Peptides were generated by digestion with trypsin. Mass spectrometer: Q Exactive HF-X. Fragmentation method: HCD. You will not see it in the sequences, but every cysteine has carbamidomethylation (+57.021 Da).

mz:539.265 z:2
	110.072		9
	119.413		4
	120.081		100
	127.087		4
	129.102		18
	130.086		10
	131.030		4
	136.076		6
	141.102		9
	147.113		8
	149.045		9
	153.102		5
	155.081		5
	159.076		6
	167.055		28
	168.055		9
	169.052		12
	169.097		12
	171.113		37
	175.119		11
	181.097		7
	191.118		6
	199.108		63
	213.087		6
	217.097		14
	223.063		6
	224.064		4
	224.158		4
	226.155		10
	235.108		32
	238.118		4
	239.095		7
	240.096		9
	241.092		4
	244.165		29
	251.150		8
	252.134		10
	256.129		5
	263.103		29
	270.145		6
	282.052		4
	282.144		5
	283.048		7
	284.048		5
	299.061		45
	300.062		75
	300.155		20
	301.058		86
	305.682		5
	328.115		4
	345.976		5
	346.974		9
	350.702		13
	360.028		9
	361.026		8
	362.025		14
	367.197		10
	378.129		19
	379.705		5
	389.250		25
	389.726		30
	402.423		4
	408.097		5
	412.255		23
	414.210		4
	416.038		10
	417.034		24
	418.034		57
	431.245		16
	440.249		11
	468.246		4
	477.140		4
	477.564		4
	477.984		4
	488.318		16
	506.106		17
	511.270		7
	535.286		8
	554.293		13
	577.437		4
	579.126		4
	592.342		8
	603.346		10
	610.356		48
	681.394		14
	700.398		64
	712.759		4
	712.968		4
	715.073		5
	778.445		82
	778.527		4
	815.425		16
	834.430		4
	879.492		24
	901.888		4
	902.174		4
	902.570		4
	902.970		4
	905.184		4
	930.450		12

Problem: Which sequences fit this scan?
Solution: FDDPDVK(+114.04)K
Estimated confidence: 99%

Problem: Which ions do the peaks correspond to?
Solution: 120.081 is imm(F); 129.102 is y1-H2O; 130.086 is y1-NH3; 147.113 is y1; 235.108 is a2; 263.103 is b2; 328.115 is DDP internal; 350.702 is y5^2; 378.129 is b3; 389.250 is y2; 488.318 is y3; 554.293 is PDVK(+114.04) internal; 603.346 is y4; 700.398 is y5; 815.425 is y6; 930.450 is y7

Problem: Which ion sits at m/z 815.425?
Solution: The ion y6 accounts for m/z 815.425: the last 6 residues (DPDVKK), charge 1+.